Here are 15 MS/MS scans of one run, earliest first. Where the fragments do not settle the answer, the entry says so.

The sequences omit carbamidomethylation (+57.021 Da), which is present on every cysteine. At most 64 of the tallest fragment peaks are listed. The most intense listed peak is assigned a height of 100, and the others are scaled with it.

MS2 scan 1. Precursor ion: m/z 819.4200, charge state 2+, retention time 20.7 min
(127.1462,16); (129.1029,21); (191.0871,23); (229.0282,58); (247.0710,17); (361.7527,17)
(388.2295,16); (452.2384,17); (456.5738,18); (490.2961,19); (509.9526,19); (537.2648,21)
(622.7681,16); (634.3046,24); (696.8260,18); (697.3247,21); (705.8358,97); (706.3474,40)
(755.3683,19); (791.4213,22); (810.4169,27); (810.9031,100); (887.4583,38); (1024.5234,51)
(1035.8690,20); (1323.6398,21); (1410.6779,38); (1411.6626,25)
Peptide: KVSGNQHEELQNVR (confidence 90%)
Peak labels: p-NH3++ at 810.9031, y12++ at 705.8358, y8 at 1024.5234, y12 at 1410.6779, y7 at 887.4583, p-H2O++ at 810.4169, y11 at 1323.6398, y12-NH3++ at 697.3247, y13++ at 755.3683, y12-H2O++ at 696.8260, y3 at 388.2295

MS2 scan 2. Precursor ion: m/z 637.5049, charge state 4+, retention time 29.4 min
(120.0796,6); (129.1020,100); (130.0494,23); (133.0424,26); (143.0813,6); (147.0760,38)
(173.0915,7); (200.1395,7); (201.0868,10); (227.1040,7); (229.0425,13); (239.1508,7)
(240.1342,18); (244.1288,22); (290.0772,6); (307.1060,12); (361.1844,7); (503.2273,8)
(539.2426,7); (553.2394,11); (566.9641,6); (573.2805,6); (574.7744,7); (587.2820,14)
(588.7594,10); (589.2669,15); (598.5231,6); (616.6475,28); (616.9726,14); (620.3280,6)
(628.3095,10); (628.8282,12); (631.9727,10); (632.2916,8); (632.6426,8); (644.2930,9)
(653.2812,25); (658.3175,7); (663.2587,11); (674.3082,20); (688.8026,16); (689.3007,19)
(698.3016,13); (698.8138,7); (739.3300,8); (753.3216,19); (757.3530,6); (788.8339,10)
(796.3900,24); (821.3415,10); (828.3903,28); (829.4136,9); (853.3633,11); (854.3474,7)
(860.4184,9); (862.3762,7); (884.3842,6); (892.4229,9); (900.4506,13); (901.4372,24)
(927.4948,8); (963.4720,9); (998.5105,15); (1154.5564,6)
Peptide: KDCVCKGGEAAEAEAEKCSCCQ (confidence 99%)
Peak labels: y1 at 147.0760, imm C(cam) at 133.0424, b12++ at 653.2812, y1-NH3 at 130.0494, b2 at 244.1288, b14++ at 753.3216, b13++ isotope at 689.3007, b13++ at 688.8026, y2 at 307.1060, b16++ at 853.3633, b5 at 663.2587, b10++ at 553.2394, b15++ at 788.8339, b11++ at 588.7594, b4 at 503.2273, b2-NH3 at 227.1040, y2-NH3 at 290.0772
Looks chimeric with: KQFLSETEKM(ox)SPEDRA (3+), giving y3 at 361.1844, y6 at 674.3082, y7 at 821.3415, b8 at 963.4720

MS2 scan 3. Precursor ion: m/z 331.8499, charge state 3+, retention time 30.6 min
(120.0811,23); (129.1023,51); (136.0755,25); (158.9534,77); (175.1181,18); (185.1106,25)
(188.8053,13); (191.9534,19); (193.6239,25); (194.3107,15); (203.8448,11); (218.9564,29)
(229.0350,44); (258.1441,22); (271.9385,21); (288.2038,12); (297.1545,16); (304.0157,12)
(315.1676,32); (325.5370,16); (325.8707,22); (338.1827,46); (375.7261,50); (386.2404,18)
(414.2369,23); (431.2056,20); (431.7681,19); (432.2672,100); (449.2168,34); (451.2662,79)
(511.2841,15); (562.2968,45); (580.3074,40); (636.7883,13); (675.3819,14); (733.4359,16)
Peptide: KEGVEYRI (confidence 99%)
Peak labels: y3 at 451.2662, y4-H2O at 562.2968, y4 at 580.3074, internal EYR at 449.2168, b3 at 315.1676, imm Y at 136.0755, b4 at 414.2369, b2 at 258.1441, internal EYR-H2O at 431.2056, a4 at 386.2404, b3-H2O at 297.1545, y2 at 288.2038

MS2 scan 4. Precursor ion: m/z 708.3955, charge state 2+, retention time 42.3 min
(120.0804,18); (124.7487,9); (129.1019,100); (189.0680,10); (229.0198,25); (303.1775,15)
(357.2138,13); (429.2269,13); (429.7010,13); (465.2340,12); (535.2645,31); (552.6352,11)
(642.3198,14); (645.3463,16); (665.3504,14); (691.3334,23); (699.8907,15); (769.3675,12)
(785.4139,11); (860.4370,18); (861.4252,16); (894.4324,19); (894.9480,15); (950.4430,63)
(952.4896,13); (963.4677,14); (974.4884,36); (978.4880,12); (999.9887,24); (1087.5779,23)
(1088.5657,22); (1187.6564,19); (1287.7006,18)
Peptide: KTVLNSEVLEQR (confidence 90%)
Peak labels: y8 at 974.4884, y9 at 1087.5779, y7 at 860.4370, y11 at 1287.7006, y2 at 303.1775, p-NH3++ at 699.8907

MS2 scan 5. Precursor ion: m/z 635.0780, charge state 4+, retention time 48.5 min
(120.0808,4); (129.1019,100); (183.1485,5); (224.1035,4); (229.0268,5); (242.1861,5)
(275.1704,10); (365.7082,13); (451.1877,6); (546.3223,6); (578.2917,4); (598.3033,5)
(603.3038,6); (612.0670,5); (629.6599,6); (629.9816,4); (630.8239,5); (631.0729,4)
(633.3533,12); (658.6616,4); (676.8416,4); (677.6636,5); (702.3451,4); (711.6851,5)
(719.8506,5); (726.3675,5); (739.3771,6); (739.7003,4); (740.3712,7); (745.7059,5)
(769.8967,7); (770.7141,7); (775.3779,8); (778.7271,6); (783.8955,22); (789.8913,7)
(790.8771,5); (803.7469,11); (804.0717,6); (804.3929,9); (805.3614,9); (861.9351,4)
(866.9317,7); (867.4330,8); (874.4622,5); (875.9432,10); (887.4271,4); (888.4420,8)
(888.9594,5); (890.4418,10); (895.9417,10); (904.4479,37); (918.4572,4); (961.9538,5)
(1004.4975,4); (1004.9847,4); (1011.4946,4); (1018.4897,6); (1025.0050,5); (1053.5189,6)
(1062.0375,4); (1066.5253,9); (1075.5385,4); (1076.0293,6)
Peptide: KVAFRDCEGRYLAPSGPSGTLKAG (confidence 90%)
Peak labels: b16++ at 904.4479, b13++ at 783.8955, y8++ at 365.7082, y7 at 633.3533, y23+++ at 803.7469, b16-NH3++ at 895.9417, y3 at 275.1704, b15++ at 875.9432, b20-H2O++ at 1066.5253, b13-NH3++ at 775.3779, b15-NH3++ at 867.4330, b15-H2O++ at 866.9317, y22+++ at 770.7141, b16+++ at 603.3038, y6 at 546.3223, b12-H2O++ at 739.3771, b19++ at 1025.0050, y10 at 874.4622, p-NH3++++ at 630.8239, p-NH3++++ isotope at 631.0729, imm F at 120.0808, b20++ at 1075.5385, y22++++ at 578.2917

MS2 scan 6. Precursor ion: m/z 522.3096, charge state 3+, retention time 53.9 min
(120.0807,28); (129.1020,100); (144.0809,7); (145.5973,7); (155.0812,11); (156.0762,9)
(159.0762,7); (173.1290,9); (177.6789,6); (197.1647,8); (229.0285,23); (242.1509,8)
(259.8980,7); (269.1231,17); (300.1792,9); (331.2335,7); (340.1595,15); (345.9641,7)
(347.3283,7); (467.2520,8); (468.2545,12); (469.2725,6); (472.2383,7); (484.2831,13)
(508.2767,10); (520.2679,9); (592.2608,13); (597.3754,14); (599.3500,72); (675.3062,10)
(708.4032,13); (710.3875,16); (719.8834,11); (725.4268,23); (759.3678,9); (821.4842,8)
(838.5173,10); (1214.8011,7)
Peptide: KLQNLQLQPGNAKL (confidence 90%)
Peak labels: y6 at 599.3500, b6 at 725.4268, internal PGN at 269.1231, y7-NH3 at 710.3875, internal PGNA at 340.1595, b5 at 597.3754, b6-NH3 at 708.4032, b4 at 484.2831, internal PGNAK at 468.2545, b7 at 838.5173, y6++ at 300.1792, b7-NH3 at 821.4842, b4-NH3 at 467.2520, y3 at 331.2335, internal LQNL at 469.2725

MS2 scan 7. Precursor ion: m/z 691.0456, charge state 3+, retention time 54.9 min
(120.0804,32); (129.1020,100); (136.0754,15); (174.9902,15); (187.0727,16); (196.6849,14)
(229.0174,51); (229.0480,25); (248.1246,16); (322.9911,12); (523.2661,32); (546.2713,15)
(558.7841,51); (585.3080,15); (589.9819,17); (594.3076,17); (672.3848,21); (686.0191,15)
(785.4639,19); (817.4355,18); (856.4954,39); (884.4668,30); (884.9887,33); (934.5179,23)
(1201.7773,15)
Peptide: KLRTDSQSEAVAIQAIRNA (confidence 90%)
Peak labels: b10++ at 558.7841, y8 at 856.4954, b9++ at 523.2661, b17++ at 934.5179, y6 at 672.3848, y7 at 785.4639, y2-NH3 at 187.0727

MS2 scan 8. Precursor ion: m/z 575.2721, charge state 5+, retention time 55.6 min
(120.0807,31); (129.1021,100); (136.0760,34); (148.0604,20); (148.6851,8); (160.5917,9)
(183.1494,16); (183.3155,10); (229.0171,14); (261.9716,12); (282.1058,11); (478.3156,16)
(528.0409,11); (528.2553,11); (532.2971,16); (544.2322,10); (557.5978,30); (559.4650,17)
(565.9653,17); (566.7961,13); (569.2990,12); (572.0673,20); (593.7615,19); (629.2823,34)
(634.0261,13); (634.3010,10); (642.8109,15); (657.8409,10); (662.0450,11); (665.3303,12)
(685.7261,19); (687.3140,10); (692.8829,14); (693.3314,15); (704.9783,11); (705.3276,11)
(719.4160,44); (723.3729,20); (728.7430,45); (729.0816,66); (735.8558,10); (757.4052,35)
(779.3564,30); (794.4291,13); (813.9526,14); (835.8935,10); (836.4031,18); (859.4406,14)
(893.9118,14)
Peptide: KIVHAFDM(ox)EDLGDKAVYCRCWRS (confidence 90%)
Peak labels: imm Y at 136.0760, y9++ at 629.2823, imm F at 120.0807, y12++ at 779.3564, y13+++ at 557.5978, y8++ at 593.7615, b4 at 478.3156, y10++ at 693.3314, b7-NH3 at 794.4291, y7++ at 544.2322, y13++ at 835.8935

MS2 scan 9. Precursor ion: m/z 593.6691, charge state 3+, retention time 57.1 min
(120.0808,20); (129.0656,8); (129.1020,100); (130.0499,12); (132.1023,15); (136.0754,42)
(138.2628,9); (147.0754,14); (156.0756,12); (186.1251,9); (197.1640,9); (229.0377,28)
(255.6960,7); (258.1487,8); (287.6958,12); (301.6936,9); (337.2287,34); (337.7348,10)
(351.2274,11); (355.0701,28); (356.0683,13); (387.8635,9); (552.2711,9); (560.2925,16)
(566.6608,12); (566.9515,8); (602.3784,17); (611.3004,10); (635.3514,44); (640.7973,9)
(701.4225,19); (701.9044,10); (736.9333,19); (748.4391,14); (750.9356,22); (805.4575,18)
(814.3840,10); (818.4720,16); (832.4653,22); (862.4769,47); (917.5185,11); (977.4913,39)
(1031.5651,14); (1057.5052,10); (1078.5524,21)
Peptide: KARFVVTDGGITRVYP (confidence 99%)
Peak labels: y8 at 862.4769, y5 at 635.3514, imm Y at 136.0754, b14++ at 750.9356, b15++ at 832.4653, y10 at 1078.5524, imm F at 120.0808, y7 at 805.4575, b5 at 602.3784, b10 at 1031.5651, y6 at 748.4391, b6++ at 351.2274, b8 at 917.5185, b5++ at 301.6936

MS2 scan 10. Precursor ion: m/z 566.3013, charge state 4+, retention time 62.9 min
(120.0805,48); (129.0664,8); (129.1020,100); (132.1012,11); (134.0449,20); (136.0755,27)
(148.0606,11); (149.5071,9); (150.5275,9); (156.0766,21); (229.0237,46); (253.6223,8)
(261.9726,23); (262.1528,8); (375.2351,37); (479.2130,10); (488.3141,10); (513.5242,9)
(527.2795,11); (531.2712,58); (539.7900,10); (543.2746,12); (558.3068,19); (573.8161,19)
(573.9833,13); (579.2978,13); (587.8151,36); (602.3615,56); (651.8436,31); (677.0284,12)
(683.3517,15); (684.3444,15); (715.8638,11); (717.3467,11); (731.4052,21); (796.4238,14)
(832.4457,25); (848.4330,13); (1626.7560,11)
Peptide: KALDDSRFQIQQTENIIRS (confidence 99%)
Peak labels: b9++ at 531.2712, y5 at 602.3615, imm F at 120.0805, y3 at 375.2351, b10++ at 587.8151, b11++ at 651.8436, y7 at 832.4457, y6 at 731.4052, b10-NH3++ at 579.2978, y14+++ at 573.9833, b5 at 543.2746, b12++ at 715.8638, y4 at 488.3141, y2 at 262.1528

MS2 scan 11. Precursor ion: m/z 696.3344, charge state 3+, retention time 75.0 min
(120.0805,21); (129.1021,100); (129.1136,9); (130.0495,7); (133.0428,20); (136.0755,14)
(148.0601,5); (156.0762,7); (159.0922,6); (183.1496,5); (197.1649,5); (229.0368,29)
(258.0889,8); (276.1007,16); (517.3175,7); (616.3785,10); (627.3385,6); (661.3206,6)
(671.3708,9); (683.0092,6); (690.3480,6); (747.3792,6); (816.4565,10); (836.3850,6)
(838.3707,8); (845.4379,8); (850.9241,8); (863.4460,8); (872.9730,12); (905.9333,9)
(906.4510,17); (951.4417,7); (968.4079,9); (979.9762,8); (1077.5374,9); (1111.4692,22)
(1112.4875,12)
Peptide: KQFLVCSICLDRYQCP (confidence 90%)
Peak labels: y8 at 1111.4692, b2-H2O++ at 120.0805, imm C(cam) at 133.0428, b14++ at 906.4510, y2 at 276.1007, imm Y at 136.0755, b5 at 616.3785, imm R at 129.1136, b7-H2O at 845.4379, y2-H2O at 258.0889, b7 at 863.4460, y7 at 951.4417, b4 at 517.3175

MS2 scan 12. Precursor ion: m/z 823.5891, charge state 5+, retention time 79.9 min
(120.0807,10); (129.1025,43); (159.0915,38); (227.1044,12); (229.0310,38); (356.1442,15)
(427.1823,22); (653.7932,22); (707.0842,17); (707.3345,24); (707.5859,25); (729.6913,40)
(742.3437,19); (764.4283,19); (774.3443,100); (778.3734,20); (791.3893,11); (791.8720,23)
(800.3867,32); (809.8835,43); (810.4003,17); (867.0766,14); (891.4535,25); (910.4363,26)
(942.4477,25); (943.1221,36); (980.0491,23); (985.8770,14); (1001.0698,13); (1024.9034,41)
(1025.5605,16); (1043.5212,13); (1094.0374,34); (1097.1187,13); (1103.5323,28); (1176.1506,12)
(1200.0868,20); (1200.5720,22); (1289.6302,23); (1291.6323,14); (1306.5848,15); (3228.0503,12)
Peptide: KATGYQELPDWPEEAPDPSVRNVEVPEWTKCSNRE (confidence 60%); none of these (confidence 40%)
Peak labels: y18+++ at 729.6913, imm W at 159.0915, y18++ at 1094.0374, y20+++ at 800.3867, b10 at 1103.5323, b8 at 891.4535, y24+++ at 942.4477, b11 at 1289.6302, y10++ at 653.7932, internal PEEA at 427.1823, b7 at 778.3734, y20++ at 1200.0868, y10 at 1306.5848, internal PEE at 356.1442, y22+++ at 867.0766

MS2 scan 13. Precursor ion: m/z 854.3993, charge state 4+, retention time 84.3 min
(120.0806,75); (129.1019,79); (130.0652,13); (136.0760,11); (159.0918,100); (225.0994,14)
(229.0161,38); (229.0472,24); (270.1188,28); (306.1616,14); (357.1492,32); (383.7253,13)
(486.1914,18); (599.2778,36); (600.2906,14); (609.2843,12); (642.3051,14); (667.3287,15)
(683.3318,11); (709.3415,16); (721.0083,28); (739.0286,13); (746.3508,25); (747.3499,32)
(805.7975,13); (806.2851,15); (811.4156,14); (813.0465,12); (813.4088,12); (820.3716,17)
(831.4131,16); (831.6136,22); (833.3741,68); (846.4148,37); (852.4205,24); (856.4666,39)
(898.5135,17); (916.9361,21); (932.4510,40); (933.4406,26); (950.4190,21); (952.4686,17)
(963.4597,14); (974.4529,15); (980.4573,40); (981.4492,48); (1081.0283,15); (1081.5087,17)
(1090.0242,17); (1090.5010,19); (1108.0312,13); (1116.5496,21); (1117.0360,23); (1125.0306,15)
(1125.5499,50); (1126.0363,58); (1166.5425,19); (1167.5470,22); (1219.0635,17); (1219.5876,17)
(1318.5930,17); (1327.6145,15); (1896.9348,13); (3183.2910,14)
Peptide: KSACKEDIPSEKSEEITTGSAWFSFLESHN (confidence 90%)
Peak labels: imm W at 159.0918, imm F at 120.0806, y7 at 833.3741, y8 at 980.4573, b8 at 932.4510, y5 at 599.2778, y3 at 357.1492, y2 at 270.1188, y6 at 746.3508, y9 isotope at 1167.5470, b10 at 1116.5496, y9 at 1166.5425, y4 at 486.1914, b21++ at 1125.0306

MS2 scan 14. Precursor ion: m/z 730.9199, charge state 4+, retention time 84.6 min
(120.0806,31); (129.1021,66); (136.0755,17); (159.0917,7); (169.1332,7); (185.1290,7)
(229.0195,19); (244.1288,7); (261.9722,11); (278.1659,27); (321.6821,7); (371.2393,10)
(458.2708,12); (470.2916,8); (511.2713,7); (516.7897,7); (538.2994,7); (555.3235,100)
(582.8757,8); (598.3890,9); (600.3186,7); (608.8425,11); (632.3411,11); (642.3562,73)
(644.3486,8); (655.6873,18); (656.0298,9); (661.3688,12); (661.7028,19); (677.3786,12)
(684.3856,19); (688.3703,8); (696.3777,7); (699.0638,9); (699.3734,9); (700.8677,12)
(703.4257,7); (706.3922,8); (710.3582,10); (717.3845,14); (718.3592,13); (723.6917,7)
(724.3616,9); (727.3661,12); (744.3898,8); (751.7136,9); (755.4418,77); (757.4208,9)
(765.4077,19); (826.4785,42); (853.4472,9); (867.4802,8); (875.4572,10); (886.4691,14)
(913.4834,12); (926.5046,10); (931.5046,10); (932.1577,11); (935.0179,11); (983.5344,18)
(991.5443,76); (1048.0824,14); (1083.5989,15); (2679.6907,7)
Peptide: KDILKNAATVDELKASIGNIALSPSPVR (confidence 90%)
Peak labels: y5 at 555.3235, y7 at 755.4418, b19++ at 991.5443, y6 at 642.3562, y8 at 826.4785, y5++ at 278.1659, b19+++ isotope at 661.7028, y19++ at 983.5344, b21++ at 1083.5989, b20++ at 1048.0824, b19+++ at 661.3688, y4 at 458.2708, y27+++ at 931.5046, y3 at 371.2393, b5 at 598.3890, y19+++ at 656.0298, b20+++ at 699.0638, b4 at 470.2916, b13++ at 706.3922, y6++ at 321.6821, y5-NH3 at 538.2994, internal IA at 185.1290, b2 at 244.1288

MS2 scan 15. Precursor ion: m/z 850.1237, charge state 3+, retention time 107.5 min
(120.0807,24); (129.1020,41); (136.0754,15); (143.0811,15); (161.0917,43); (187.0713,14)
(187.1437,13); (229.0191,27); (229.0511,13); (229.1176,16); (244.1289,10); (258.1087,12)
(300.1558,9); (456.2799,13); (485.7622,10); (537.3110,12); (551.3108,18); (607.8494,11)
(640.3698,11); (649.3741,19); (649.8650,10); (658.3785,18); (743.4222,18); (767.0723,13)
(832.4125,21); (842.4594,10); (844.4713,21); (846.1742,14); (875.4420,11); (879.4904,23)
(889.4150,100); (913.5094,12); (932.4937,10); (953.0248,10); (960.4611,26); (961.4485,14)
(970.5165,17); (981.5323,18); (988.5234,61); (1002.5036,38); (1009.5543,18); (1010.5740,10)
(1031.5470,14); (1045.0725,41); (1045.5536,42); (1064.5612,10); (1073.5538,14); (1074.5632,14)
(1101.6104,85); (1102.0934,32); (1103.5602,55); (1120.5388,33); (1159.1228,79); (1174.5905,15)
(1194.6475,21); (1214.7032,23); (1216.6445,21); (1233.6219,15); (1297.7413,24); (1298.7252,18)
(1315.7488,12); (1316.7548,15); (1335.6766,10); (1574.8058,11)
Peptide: KDLVSSLTSGLLTIGDRFGGALDAAA (confidence 99%)
Peak labels: b11 at 1101.6104, b23++ at 1159.1228, b10 at 988.5234, y2 at 161.0917, b21++ at 1045.0725, y12 at 1120.5388, imm F at 120.0807, b13-H2O at 1297.7413, b12 at 1214.7032, b8 at 844.4713, b24++ at 1194.6475, b13-H2O++ at 649.3741, b11++ at 551.3108, b7 at 743.4222, b20++ at 1009.5543, b13-NH3 at 1298.7252, b13++ at 658.3785, b10-H2O at 970.5165, internal DL at 229.1176, y13 at 1233.6219, y2-H2O at 143.0811, b13 isotope at 1316.7548, internal DA at 187.0713, b4 at 456.2799, b13 at 1315.7488, internal DAA at 258.1087, b9-H2O at 913.5094, b12++ at 607.8494, b10-H2O++ at 485.7622, b13-NH3++ at 649.8650, b2 at 244.1289, internal ALD at 300.1558

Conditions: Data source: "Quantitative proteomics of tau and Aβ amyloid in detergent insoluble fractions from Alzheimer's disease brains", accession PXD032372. Organism(s): Homo sapiens. Experimental condition: material: frontal cortex; clinical group: Alzheimer's disease. Peptides were produced with Lys-N as the protease. Instrument used: Orbitrap Eclipse. Fragmentation used: HCD.